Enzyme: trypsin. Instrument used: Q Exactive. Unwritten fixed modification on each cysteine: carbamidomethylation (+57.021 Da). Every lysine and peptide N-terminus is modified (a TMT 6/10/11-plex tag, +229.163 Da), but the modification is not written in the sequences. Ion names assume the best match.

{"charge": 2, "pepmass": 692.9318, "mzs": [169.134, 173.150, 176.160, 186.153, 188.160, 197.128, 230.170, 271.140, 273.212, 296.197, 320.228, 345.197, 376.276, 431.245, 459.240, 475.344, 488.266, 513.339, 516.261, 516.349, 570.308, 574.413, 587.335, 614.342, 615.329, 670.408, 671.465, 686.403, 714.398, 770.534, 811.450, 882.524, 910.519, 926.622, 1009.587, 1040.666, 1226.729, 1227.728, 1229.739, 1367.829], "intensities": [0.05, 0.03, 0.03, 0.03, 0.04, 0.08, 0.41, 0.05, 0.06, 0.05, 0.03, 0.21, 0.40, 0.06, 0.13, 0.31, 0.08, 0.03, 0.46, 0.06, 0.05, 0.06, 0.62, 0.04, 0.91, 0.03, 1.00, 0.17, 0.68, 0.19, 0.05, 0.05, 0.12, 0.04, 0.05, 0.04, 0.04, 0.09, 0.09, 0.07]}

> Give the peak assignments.
y1 +K = 376.276, y2 +V = 475.344, y3 +V = 574.413, y4 +P = 671.465, y5 +V = 770.534, y7 +GV = 926.622, y8 +N = 1040.666, b1 +D = 345.197, b2 +N = 459.240, b3 +G = 516.261, b4 +V = 615.329, b5 +V = 714.398, b6 +P = 811.450, b7 +V = 910.519, b8 +V = 1009.587, a2 = 431.245, a3 = 488.266, a4 = 587.335, a5 = 686.403, a7 = 882.524, internal VP-CO = 169.134, internal VP = 197.128, internal NGV = 271.140, internal VVP = 296.197, whole tag = 230.170

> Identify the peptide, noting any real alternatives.
DNGVVPVVK
Probability: 99%
Other contenders: -

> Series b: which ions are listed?
b1, b2, b3, b4, b5, b6, b7 and b8.

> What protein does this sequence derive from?
Leucine--tRNA ligase, cytoplasmic (LARS1, Q9P2J5), residues 342 to 350.

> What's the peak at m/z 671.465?
At m/z 671.465: y4, corresponding to the last 4 residues (PVVK), charge 1+.